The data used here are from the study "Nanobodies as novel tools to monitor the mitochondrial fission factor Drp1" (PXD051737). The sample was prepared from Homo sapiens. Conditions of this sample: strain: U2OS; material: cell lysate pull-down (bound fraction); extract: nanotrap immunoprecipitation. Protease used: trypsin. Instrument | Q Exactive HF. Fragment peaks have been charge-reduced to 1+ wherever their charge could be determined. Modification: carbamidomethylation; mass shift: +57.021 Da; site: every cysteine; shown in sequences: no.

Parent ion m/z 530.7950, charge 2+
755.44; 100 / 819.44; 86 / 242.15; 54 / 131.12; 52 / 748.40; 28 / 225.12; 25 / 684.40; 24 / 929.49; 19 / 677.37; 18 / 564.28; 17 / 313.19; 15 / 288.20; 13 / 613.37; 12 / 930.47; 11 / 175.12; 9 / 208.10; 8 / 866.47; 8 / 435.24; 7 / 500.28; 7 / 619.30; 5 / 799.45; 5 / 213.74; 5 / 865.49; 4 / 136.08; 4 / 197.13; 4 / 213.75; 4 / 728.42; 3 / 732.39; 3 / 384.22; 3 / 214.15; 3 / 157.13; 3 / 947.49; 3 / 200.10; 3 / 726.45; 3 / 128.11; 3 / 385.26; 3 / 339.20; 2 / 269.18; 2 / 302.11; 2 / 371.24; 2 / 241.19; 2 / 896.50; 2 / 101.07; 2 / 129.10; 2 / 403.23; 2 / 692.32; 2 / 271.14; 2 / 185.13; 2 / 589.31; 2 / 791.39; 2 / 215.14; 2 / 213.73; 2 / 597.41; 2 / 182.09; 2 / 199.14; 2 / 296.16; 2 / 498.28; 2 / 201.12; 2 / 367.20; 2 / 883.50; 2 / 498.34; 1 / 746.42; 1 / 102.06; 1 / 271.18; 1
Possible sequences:
* LQAALEM[Oxidation]LR, probability 99%
Mods: oxidation on M7
Chemical formula: C45H81N13O14S
Mass error: +0.7 ppm
Bond coverage: 8 of 8
Protein's organism: Homo sapiens
What each peak is: y7-CH4SO at 755.44; y7 at 819.44; b2 at 242.15; y6 at 748.40; b2-NH3 at 225.12; y6-CH4SO at 684.40; y8-H2O at 929.49; y5 at 677.37; y4 at 564.28; b3 at 313.19; y2 at 288.20; y5-CH4SO at 613.37; y8-NH3 at 930.47; y1 at 175.12; y3 at 435.24; y4-CH4SO at 500.28; b4 at 384.22; a2 at 214.15; AL-CO internal at 157.13; y8 at 947.49; QA internal at 200.10; y3-CH4SO at 371.24; immonium Q at 101.07; QAA internal at 271.14; AL internal at 185.13; b3-NH3 at 296.16; b4-NH3 at 367.20; y8-CH4SO at 883.50; immonium E at 102.06; y2-NH3 at 271.18